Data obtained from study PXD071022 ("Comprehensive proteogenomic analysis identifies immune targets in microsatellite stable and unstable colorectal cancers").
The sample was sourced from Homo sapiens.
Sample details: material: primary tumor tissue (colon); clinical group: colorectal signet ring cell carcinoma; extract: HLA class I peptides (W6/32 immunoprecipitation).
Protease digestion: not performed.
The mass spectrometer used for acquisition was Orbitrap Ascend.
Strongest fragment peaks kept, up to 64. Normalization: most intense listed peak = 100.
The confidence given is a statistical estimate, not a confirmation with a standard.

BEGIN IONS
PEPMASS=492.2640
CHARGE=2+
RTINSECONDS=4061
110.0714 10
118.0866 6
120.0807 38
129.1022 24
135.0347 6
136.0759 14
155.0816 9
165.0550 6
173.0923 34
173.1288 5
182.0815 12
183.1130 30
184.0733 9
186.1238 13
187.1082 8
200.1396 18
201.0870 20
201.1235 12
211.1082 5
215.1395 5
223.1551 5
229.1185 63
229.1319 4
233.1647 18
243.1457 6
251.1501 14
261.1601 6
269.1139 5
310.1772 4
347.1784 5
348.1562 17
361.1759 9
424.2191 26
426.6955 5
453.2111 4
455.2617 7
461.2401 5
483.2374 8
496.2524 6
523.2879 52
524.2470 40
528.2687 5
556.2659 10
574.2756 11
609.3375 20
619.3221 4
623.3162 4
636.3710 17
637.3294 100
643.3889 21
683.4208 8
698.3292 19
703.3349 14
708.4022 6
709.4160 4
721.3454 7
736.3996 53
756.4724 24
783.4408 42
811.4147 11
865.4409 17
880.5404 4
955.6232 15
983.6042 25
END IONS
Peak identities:
m/z 182.08: y_1 +Y
m/z 310.18: y_2 +K
m/z 424.22: y_4 +GG
m/z 523.29: y_5 +V
m/z 636.37: y_6 +I
m/z 783.44: y_7 +F
m/z 201.09: b_2 +AE
m/z 348.16: b_3 +F
m/z 461.24: b_4 +I
m/z 173.09: a_2
m/z 243.15: int(GGK)
m/z 120.08: imm(F)
m/z 136.08: imm(Y)
Match: AEFIVGGKY
Assignment confidence: almost certain, 99%
Not ruled out: none close
Formula: C47H70N10O13 | Monoisotopic mass: 982.5124 Da | Mass error: +1.1 ppm | Backbone bonds with an ion: 6 of 8 | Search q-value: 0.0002 | Observed mass: 982.513 Da | Residues whose order the peaks leave open: A1-E2